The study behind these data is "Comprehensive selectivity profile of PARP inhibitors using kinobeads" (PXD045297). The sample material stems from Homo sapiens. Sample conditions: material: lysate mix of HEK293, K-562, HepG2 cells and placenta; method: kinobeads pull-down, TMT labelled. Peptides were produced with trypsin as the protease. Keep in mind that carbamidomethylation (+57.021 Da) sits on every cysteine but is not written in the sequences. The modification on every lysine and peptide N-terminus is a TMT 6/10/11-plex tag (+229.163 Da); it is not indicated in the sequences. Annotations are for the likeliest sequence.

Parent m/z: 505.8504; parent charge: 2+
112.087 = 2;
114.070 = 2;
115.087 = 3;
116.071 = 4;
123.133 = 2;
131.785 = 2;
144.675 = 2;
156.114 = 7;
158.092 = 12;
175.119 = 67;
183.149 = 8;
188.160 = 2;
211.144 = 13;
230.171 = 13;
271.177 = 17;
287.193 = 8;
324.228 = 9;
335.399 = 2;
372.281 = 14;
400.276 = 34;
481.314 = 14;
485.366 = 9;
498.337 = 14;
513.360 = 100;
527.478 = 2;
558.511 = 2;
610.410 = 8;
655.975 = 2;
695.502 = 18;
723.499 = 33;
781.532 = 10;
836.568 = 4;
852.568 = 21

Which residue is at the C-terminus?
Arginine, i.e. R.

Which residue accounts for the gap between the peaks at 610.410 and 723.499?
The residue matching the gap of 113.089 is leucine or isoleucine (L/I), residue mass 113.084.

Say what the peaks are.
y1+ +R = 175.12, y4+ +PLL = 498.34, b1+ +G = 287.19, b2+ +L = 400.28, b3+ +L = 513.36, b4+ +P = 610.41, b5+ +L = 723.50, b6+ +L = 836.57, y1-NH3+ = 158.09, y2-NH3+ = 271.18, y4-NH3+ = 481.31, a2+ = 372.28, a3+ = 485.37, a5+ = 695.50, int(LP-CO) = 183.15, int(LP) = 211.14, int(LLP) = 324.23, immonium R-NH3 = 112.09, cleaved tag = 230.17

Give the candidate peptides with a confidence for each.
- GLLPLLR [fairly confident, 95%]

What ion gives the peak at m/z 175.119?
The ion at m/z 175.119 is y1+, corresponding to the last residue (R), charge 1+.